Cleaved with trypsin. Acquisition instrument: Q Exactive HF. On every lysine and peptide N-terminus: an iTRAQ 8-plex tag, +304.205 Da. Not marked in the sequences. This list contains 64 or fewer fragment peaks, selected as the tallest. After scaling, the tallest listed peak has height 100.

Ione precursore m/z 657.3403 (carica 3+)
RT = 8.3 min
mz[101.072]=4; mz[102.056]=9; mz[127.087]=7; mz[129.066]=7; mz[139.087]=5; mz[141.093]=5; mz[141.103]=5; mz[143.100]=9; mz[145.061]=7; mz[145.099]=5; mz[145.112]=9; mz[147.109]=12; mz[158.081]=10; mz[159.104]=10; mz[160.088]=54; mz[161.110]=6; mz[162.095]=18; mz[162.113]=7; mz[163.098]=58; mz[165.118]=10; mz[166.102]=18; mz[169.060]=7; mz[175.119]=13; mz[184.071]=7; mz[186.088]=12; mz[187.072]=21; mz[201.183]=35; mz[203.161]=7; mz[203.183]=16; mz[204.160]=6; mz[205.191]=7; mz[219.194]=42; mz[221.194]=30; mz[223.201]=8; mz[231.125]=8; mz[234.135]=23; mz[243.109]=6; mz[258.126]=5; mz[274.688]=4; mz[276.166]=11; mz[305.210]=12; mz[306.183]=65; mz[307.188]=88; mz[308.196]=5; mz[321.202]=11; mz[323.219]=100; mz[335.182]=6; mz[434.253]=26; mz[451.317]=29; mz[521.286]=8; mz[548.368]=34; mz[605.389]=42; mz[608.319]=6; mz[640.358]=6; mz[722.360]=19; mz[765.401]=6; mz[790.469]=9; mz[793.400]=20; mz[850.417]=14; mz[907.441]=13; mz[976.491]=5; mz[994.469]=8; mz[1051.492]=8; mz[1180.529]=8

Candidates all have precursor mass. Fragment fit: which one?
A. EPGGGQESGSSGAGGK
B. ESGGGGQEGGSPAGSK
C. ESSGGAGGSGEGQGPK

ESSGGAGGSGEGQGPK, choice C.

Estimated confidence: secure
Fragment matches: 451.32 y1, 548.37 y2, 274.69 y2++, 605.39 y3, 790.47 y5, 434.25 b1, 521.29 b2, 608.32 b3, 722.36 b5, 793.40 b6, 850.42 b7, 907.44 b8, 994.47 b9, 1051.49 b10, 1180.53 b11, 765.40 a6, 186.09 int(GGA), 243.11 int(GQG), 101.07 imm(Q), 102.06 imm(E), 305.21 intact tag